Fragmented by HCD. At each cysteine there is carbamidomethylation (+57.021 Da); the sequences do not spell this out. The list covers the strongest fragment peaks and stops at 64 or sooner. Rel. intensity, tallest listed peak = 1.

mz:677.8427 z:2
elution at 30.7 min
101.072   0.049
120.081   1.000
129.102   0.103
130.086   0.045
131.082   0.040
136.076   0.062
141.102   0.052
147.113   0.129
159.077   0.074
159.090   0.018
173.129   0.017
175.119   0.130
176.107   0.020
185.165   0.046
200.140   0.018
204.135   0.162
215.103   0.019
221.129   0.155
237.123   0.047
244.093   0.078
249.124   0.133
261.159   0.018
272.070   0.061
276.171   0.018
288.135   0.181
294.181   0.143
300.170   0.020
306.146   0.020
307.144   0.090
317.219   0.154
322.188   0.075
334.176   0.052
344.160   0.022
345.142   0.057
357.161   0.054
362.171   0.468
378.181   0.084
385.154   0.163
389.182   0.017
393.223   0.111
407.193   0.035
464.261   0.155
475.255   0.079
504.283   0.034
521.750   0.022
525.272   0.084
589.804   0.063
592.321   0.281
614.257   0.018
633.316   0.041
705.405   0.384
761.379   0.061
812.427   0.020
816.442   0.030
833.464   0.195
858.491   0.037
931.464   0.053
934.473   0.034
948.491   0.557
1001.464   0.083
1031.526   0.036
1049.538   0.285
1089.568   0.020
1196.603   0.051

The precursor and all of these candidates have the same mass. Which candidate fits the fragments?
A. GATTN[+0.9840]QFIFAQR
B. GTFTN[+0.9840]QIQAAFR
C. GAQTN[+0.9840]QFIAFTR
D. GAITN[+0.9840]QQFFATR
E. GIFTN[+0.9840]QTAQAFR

B (GTFTN[+0.9840]QIQAAFR).

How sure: 99%
Fragment annotation: {"imm(Q)": 101.072, "imm(F)": 120.081, "a2": 131.082, "b2": 159.077, "y1": 175.119, "TF-CO internal": 221.129, "N[+0.9840]Q internal": 244.093, "TF internal": 249.124, "b3-H2O": 288.135, "b3": 306.146, "y2": 322.188, "TN[+0.9840]Q internal": 345.142, "b4-H2O": 389.182, "y3": 393.223, "b4": 407.193, "y4": 464.261, "y9^2": 525.272, "y10-H2O^2": 589.804, "y5": 592.321, "y6": 705.405, "y7-NH3": 816.442, "y7": 833.464, "y8-NH3": 931.464, "y8": 948.491, "y9-H2O": 1031.526, "y9": 1049.538, "y10": 1196.603}